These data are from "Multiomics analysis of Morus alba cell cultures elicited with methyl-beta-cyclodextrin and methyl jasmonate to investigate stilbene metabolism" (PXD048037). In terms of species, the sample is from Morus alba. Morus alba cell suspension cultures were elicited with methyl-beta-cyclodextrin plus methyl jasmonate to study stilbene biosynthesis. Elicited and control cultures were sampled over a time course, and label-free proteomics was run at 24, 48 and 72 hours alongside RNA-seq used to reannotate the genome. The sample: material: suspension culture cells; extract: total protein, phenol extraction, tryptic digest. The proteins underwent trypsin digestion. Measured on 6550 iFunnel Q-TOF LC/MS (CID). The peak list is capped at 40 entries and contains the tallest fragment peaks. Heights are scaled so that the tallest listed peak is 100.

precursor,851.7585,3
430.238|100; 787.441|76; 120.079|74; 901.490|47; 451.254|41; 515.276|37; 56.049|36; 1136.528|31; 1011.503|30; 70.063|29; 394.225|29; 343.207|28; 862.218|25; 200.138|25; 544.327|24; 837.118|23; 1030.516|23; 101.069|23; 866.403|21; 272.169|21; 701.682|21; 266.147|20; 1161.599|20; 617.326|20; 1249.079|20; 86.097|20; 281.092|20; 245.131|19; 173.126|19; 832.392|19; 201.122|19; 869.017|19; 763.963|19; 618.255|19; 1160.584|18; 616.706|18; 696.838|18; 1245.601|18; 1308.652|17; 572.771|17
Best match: SLSQVLNLM[+15.9949]DQFMENPFLSAPR - high
Molecular formula: C112H177N29O35S2
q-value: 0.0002
Neutral mass: 2552.254 Da
Order not fixed by the main ion series: S1-L2, S3-V5, L6-Q11, F12-M13, P16-L18, P21-R22
Matched peaks:
y4 430.238
y7 787.441
imm(F) 120.079
y8 901.490
y8(2+) 451.254
b5 515.276
imm(P) 70.063
y7(2+) 394.225
y3 343.207
y9 1030.516
imm(Q) 101.069
y2 272.169
imm(L/I) 86.097
a2 173.126
b2 201.122
b11 1245.601
y11 1308.652
y10-NH3(2+) 572.771